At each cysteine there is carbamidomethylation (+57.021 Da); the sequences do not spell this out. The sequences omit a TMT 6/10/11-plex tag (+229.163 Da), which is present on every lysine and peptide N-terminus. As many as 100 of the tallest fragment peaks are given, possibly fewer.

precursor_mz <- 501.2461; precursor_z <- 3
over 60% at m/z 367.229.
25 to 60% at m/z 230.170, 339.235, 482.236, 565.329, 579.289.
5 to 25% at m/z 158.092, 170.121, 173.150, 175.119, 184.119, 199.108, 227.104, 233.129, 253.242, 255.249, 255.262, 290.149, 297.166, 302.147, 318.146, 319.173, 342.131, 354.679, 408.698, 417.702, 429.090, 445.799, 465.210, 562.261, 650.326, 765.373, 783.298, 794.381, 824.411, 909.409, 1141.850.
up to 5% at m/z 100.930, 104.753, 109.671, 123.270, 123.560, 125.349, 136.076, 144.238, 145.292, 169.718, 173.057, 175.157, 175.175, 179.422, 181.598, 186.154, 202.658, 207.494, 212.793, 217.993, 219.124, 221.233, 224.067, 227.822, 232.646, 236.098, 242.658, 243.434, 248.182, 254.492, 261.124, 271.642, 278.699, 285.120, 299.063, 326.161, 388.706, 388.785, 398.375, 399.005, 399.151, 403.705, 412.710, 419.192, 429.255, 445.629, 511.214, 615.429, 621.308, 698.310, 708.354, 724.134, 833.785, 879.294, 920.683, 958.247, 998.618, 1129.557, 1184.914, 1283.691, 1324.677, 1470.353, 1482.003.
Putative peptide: HPEDGSAPYGSR
Probability correct: 99%
Close rivals: n/a
PTMs: only the fixed ones
Theoretical neutral mass: 1500.7160 Da
Matched intensity: 68%
Neutral mass: 1500.716 Da
Ion assignments:
  175.119 y1
  319.173 y3
  482.236 y4
  579.289 y5
  290.149 y5++
  650.326 y6
  794.381 y8
  909.409 y9
  367.229 b1
  184.119 b1++
  232.646 b2++
  297.166 b3++
  708.354 b4
  354.679 b4++
  765.373 b5
  158.092 y1-NH3
  302.147 y3-NH3
  465.210 y4-NH3
  562.261 y5-NH3
  511.214 y10-NH3++
  417.702 b6-H2O++
  339.235 a1
  565.329 a3
  173.057 int(DG)
  199.108 int(PE-CO)
  227.104 int(PE)
  233.129 int(PY-CO)
  261.124 int(PY)
  318.146 int(PYG)
  342.131 int(PED)
  399.151 int(PEDG)
  419.192 int(SAPY)
  136.076 Y immonium
  230.170 cleaved tag

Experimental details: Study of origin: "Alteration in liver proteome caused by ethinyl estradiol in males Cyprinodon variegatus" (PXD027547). The sample was prepared from Cyprinodon variegatus. Sample conditions: run type: fraction series; material: liver; sex: male; TMT mix: 5 ethinyl estradiol 100 ng/L pools and 5 solvent control (DMSO) pools; time: 7 days exposure. Proteolysis was carried out with trypsin. Measurements were performed with LTQ Orbitrap Elite as the instrument.